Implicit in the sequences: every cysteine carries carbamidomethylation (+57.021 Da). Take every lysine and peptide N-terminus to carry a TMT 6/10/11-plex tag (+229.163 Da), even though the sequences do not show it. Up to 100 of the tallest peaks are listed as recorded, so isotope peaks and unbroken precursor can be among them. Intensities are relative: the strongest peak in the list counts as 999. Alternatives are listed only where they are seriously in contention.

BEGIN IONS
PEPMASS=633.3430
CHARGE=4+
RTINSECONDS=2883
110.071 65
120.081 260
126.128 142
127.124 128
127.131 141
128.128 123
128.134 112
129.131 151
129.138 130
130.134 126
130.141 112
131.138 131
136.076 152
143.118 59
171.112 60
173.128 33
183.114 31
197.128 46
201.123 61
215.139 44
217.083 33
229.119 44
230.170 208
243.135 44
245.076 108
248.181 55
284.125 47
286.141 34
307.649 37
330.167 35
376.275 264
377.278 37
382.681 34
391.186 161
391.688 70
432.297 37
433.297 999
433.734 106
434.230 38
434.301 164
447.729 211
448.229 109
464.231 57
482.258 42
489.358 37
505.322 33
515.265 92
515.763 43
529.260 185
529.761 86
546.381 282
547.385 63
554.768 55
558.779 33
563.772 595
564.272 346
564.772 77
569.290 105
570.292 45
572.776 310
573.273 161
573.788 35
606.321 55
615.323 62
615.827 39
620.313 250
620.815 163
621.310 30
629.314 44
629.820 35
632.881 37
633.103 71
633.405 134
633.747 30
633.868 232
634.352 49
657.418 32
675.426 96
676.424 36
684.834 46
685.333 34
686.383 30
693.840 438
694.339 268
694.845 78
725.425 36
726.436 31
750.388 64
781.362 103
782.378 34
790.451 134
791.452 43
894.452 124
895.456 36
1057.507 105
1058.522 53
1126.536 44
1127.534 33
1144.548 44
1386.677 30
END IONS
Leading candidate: DHSPDLYSLELAGLDEIGK [confident, 99%]
Molecular formula: C107[13C]8H182N24[15N]2O37
Theoretical neutral mass: 2529.3368 Da
Precursor mass error: +2.4 ppm
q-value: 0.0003
From protein: Renin receptor (ATP6AP2, O75787)
Protein's organism: Homo sapiens
Order not fixed by the main ion series: D1-H2, P4-D5, A12-L14
Annotated peaks: 110.071: H immonium | 126.128: tag reporter | 127.124: tag reporter | 127.131: tag reporter | 128.128: tag reporter | 128.134: tag reporter | 129.131: tag reporter | 129.138: tag reporter | 130.134: tag reporter | 130.141: tag reporter | 131.138: tag reporter | 136.076: Y immonium | 143.118: int GL-CO | 171.112: int GL | 173.128: int SL-CO | 183.114: int SL-H2O | 201.123: int SL | 215.139: int LE-CO | 217.083: int DE-CO | 229.119: int DL | 230.170: cleaved tag | 243.135: int LE | 245.076: int DE | 286.141: int GLD | 330.167: int SLE | 376.275: y1 | 377.278: y1 iso1 | 391.186: b5^2+ | 391.688: b5^2+ iso1 | 433.297: y2 | 434.301: y2 iso1 | 447.729: b6^2+ | 448.229: b6^2+ iso1 | 482.258: b2 | 529.260: b7^2+ | 529.761: b7^2+ iso1 | 546.381: y3 | 547.385: y3 iso1 | 563.772: b8-H2O^2+ | 564.272: b8-H2O^2+ iso1 | 564.772: b8-H2O^2+ iso2 | 569.290: b3 | 570.292: b3 iso1 | 572.776: b8^2+ | 573.273: b8^2+ iso1 | 620.313: b9-H2O^2+ | 620.815: b9-H2O^2+ iso1 | 621.310: b9-H2O^2+ iso2 | 629.314: b9^2+ | 629.820: b9^2+ iso1 | 657.418: y4-H2O | 675.426: y4 | 676.424: y4 iso1 | 684.834: b10-H2O^2+ | 685.333: b10-H2O^2+ iso1 | 693.840: b10^2+ | 694.339: b10^2+ iso1 | 694.845: b10^2+ iso2 | 750.388: b11^2+ | 781.362: b5 | 790.451: y5 | 791.452: y5 iso1 | 894.452: b6 | 895.456: b6 iso1 | 1057.507: b7 | 1126.536: b8-H2O | 1127.534: b8-H2O iso1 | 1144.548: b8 | 1386.677: b10

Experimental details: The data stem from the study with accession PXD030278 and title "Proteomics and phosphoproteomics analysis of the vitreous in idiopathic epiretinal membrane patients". Taxonomy: Homo sapiens. The sample: material: vitreous humor. Enzymatic digestion was performed using trypsin. How were the spectra acquired? On Orbitrap Exploris 480, using HCD.